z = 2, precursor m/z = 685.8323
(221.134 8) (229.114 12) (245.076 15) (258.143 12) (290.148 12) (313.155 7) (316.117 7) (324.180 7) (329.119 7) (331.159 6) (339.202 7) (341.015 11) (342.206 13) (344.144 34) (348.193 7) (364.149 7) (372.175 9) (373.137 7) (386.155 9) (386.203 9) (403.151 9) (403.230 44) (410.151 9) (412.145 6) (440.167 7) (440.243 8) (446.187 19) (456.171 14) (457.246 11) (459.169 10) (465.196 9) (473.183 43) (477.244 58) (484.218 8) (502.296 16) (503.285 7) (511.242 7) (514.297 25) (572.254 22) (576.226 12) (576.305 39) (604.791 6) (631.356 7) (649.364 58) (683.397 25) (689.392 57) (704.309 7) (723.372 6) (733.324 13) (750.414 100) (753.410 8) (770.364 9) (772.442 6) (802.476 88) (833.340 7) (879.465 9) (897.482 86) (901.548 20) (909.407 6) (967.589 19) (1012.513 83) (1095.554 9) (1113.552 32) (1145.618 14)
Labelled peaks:
ion	m/z
y2	290.148
y3	403.230
y4	502.296
y5	649.364
y6	750.414
y7	897.482
y8	1012.513
y9	1113.552
y3-17	386.203
y5-18	631.356
y7-18	879.465
y7-18^2	440.243
y9-18	1095.554
b5-18	456.171
TFV internal	348.193
TDF internal	364.149
TDFT internal	465.196
Match: AGETDFTFVLDR [0.99]
PTMs: none
Calculated monoisotopic mass: 1369.6514 Da
Mass error: -1.0 ppm
Explained intensity: 40%
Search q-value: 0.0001

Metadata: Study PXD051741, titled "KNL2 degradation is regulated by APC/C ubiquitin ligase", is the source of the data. The sample originates from Arabidopsis thaliana. The sample: extract: IgG bead affinity purification, in-gel tryptic digest. The proteins had been digested by trypsin. MS instrument: maXis.